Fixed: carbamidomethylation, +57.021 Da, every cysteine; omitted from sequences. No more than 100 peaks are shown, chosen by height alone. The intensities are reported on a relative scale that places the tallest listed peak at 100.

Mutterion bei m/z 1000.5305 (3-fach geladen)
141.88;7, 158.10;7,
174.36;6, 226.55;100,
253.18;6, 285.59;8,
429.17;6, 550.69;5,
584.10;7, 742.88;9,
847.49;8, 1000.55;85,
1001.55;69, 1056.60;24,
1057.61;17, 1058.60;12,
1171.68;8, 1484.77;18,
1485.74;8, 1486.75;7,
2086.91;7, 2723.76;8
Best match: MIKPVNYIVITDGAPTDDPEAVIVTTAR (low)
Measured neutral mass: 2998.570 Da
Labelled peaks: 1056.60 -> y10 | 1484.77 -> y14 | 742.88 -> y14^2 | 1171.68 -> b10 | 429.17 -> PTDD internal | 1057.61 -> y10 M+1 | 1058.60 -> y10 M+2

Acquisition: The sample is from Fomitopsis pinicola. enzyme=trypsin. Instrument of acquisition: Orbitrap Exploris 480.